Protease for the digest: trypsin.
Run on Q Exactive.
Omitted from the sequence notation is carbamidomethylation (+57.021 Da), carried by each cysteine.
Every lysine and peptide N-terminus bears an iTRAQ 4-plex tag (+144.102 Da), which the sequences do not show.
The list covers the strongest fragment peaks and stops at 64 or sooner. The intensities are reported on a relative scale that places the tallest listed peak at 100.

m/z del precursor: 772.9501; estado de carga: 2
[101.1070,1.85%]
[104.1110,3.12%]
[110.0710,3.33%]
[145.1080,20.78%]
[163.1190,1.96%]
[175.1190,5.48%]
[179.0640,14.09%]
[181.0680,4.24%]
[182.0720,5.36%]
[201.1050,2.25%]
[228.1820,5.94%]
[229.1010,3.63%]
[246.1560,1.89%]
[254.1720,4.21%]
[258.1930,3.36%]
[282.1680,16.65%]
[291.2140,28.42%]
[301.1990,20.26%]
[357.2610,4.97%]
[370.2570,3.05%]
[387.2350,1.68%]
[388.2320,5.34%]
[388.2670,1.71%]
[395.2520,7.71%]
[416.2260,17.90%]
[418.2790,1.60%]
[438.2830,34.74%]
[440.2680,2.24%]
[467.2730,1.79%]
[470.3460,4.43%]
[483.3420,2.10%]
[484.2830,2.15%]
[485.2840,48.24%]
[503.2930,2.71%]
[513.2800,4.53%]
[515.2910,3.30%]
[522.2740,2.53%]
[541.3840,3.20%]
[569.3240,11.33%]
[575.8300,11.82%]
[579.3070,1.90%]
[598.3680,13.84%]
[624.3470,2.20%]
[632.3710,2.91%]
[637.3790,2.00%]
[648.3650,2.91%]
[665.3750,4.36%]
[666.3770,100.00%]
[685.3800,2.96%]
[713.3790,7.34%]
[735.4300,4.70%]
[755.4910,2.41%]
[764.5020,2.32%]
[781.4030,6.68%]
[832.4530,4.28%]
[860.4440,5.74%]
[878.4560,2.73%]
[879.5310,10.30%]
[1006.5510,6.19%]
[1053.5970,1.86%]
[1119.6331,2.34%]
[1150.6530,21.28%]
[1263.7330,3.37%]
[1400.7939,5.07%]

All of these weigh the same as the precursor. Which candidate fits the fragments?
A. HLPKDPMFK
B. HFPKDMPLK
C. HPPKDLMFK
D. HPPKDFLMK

A fits best. A count of matched b and y ions gives 15 for A, 4 for B, 6 for C and 4 for D.

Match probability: 99%
Marked peaks: {"H immonium": 110.0710, "tag ion": 145.1080, "int. PM-CO": 201.1050, "int. PM": 229.1010, "a1": 254.1720, "b1": 282.1680, "y1": 291.2140, "int. PK": 370.2570, "int. KD": 388.2320, "b2": 395.2520, "y2": 438.2830, "b5(2+)": 440.2680, "int. LPK": 483.3420, "int. PKD": 485.2840, "y3": 569.3240, "y7(2+)": 575.8300, "int. LPKD": 598.3680, "y8(2+)": 632.3710, "y4-H2O": 648.3650, "y4": 666.3770, "int. PKDPM": 713.3790, "b4": 764.5020, "y5": 781.4030, "int. PKDPMF": 860.4440, "b5": 879.5310, "y6": 1053.5970, "y7": 1150.6530, "y8": 1263.7330}